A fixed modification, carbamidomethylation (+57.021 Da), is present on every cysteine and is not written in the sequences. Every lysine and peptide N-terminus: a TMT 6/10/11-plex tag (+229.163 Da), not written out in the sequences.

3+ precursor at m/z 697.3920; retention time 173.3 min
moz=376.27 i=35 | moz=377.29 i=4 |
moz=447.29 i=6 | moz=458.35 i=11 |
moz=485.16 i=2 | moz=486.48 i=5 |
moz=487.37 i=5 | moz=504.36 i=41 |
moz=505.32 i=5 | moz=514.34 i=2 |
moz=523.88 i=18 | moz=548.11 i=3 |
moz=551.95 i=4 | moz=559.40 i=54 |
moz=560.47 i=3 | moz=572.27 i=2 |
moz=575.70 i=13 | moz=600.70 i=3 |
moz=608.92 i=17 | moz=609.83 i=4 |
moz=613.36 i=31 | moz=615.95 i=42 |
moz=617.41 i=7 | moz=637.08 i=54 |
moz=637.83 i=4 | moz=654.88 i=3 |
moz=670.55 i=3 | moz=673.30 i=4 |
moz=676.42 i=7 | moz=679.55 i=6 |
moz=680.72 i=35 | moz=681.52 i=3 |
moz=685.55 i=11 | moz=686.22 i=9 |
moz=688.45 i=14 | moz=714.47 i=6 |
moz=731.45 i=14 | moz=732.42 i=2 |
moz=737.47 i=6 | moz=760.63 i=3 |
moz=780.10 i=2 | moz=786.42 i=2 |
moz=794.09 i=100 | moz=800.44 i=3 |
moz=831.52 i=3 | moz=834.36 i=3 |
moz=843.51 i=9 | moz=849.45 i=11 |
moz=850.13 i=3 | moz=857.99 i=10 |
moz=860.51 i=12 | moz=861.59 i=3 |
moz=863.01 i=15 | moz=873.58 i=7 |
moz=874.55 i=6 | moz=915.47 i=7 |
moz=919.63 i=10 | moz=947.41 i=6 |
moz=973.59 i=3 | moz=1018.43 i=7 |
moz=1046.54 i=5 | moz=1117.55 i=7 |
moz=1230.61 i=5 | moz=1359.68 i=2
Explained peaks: y1 = 376.27, y2 = 504.36, y3 = 617.41, y4 = 731.45, y5 = 860.51, y6 = 973.59, b4 = 572.27, b5 = 673.30, b6 = 786.42, b7 = 915.47, b7 2+ = 458.35, b8 = 1046.54, b8 2+ = 523.88, b9 = 1117.55, b9 2+ = 559.40, b10 = 1230.61, b10 2+ = 615.95, b11 = 1359.68, b11 2+ = 680.72, b12 2+ = 737.47, b13 2+ = 794.09, b14 2+ = 857.99, y4-NH3 = 714.47, y5-NH3 = 843.51, y1 M+1 = 377.29, y2 M+1 = 505.32, y4 M+1 = 732.42, y5 M+1 = 861.59
Possible sequences:
* SSPATLEMAIENLQK (99%)
Formula: C85[13C]8H158N20[15N]2O29S
Calculated mass: 2089.1495 Da
Precursor mass error: +2.2 ppm
Bonds covered: 11 of 14
From protein: DNA-binding protein RFX2 (RFX2, P48378)
Residues: 170-184
Protein's organism: Homo sapiens
Precursor neutral mass: 2089.154 Da
Residues whose order the peaks leave open: S1-A4

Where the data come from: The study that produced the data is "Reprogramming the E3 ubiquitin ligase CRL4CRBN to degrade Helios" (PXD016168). The origin of the sample is Homo sapiens. Urea lysis, reduction/alkylation, methanol/chloroform precipitation, LysC/trypsin digestion, TMT 11-plex labelling, high-pH reversed-phase fractionation into 24 pooled fractions; nanoLC 190 min gradient on Orbitrap Fusion Lumos. Experimental condition: run type: fraction series; strain: Jurkat; material: cells; health: T-cell acute lymphoblastic leukemia cell line; time: 4 hours; tmt channels: vehicle (DMSO) x3, ALV1 1 µM, ALV2 1 µM; fraction: 3. Protease: trypsin. Instrument used: Orbitrap Fusion Lumos. Fragmentation used: CID. Fragment tolerance: 0.5 m/z.